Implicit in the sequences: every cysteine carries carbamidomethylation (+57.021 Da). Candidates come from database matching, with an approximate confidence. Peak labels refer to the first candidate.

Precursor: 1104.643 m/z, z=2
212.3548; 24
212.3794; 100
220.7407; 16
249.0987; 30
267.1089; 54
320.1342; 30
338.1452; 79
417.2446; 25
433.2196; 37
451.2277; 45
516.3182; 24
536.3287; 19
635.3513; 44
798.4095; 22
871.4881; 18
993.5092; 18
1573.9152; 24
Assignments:
- 417.2446: y4
- 516.3182: y5 +V
- 1573.9152: y14
- 267.1089: b2 +EH
- 338.1452: b3 +A
- 451.2277: b4 +L
- 635.3513: b6 +LA
- 798.4095: b7 +Y
- 249.0987: b2-H2O
- 320.1342: b3-H2O
- 433.2196: b4-H2O
Candidate sequences:
1. EHALLAYTLGVK[Acetyl]QLIVGVNK - good
Mods: acetylation on K12 | Theoretical neutral mass: 2207.2678 Da | Cleavages seen: 7 of 19 | Stretches of unproven order: E1-H2, L5-A6, T8-I15, G17-K20

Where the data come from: Species sampled: Homo sapiens. Sample conditions: strain: SGBS; material: differentiating adipocytes (cells); treatment: adipogenic differentiation; extract: acetyl-lysine immunoaffinity enriched peptides. The proteins had been digested by trypsin. What were the spectra measured on? Q Exactive HF.